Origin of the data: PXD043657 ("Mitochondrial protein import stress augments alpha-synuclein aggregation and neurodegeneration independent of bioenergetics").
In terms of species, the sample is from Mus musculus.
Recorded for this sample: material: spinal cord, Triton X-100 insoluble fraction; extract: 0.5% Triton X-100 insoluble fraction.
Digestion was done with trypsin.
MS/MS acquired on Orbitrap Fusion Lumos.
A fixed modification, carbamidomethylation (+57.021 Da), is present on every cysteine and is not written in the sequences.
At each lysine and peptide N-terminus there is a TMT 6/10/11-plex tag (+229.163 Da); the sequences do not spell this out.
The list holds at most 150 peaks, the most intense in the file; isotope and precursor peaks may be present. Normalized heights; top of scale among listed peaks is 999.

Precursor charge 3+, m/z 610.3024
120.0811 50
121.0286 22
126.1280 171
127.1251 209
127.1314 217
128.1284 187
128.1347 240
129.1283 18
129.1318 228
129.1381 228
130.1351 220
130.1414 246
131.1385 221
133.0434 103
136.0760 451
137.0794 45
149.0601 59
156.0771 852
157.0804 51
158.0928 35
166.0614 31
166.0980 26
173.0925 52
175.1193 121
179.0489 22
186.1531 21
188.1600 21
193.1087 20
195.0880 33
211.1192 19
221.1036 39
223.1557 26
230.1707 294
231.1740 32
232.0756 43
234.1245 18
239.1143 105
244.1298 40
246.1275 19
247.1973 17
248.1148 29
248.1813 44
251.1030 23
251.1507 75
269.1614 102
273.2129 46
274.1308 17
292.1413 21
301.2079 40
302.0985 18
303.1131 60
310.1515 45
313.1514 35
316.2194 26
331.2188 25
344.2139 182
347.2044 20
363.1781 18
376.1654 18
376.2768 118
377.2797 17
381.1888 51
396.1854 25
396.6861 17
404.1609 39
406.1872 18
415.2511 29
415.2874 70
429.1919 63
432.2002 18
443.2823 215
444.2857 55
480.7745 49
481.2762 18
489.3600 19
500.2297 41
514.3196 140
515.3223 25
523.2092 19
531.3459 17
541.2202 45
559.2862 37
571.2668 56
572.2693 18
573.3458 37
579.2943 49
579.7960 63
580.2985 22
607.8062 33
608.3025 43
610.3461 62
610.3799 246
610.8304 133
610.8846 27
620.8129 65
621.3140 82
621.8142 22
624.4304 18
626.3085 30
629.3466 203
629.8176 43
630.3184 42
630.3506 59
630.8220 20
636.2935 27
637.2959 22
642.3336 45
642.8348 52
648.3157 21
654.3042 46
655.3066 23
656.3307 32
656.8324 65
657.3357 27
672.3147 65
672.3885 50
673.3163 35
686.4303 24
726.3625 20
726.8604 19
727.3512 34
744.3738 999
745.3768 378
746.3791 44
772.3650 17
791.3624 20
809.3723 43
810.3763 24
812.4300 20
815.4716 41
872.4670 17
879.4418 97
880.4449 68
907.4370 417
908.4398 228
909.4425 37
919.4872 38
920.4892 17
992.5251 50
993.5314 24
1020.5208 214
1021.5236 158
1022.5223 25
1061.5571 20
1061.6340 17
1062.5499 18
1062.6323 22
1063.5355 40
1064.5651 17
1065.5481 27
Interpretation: NVADDYIHTAACLH
Posterior probability: 99%
Molecular formula: C76[13C]4H122N21[15N]O25S
Monoisotopic mass: 1827.8777 Da
Precursor error: +4.2 ppm
Intensity explained: 79%
Order taken from the database: none
Identified fragments:
reporter	126.1280
reporter	127.1251
reporter	127.1314
reporter	128.1284
reporter	128.1347
reporter	129.1283
reporter	129.1318
reporter	129.1381
reporter	130.1351
reporter	130.1414
reporter	131.1385
C(cam) immonium	133.0434
Y immonium	136.0760
Y immonium isotope	137.0794
y1	156.0771
y1 isotope	157.0804
internal TA	173.0925
internal HT-CO	211.1192
internal HT-H2O	221.1036
tag ion	230.1707
tag ion isotope	231.1740
internal AC	232.0756
internal HT	239.1143
internal TAA	244.1298
y2-H2O	251.1507
y2	269.1614
internal HTA-H2O	292.1413
internal ADD	302.0985
internal AAC	303.1131
internal HTA	310.1515
a1	316.2194
b1	344.2139
internal HTAA	381.1888
y7-H2O(2+)	396.1854
y7-H2O(2+) isotope	396.6861
internal TAAC	404.1609
a2	415.2874
y3	429.1919
b2	443.2823
b2 isotope	444.2857
y4	500.2297
b3	514.3196
b3 isotope	515.3223
y5	571.2668
y5 isotope	572.2693
b8(2+)	579.2943
b8(2+) isotope	579.7960
b8(2+) 2nd isotope	580.2985
b9-H2O(2+)	620.8129
b9-H2O(2+) isotope	621.3140
b9-H2O(2+) 2nd isotope	621.8142
b4	629.3466
b9(2+)	629.8176
b9(2+) isotope	630.3184
b4 isotope	630.3506
b9(2+) 2nd isotope	630.8220
y6-H2O	654.3042
y6-H2O isotope	655.3066
b10-H2O(2+)	656.3307
y6	672.3147
y6 isotope	673.3163
b5-H2O	726.3625
b5-NH3	727.3512
b5	744.3738
b5 isotope	745.3768
b5 2nd isotope	746.3791
b12-NH3(2+)	772.3650
y7-H2O	791.3624
y7	809.3723
y7 isotope	810.3763
a6	879.4418
a6 isotope	880.4449
b6	907.4370
b6 isotope	908.4398
b6 2nd isotope	909.4425
a7	992.5251
a7 isotope	993.5314
b7	1020.5208
b7 isotope	1021.5236
b7 2nd isotope	1022.5223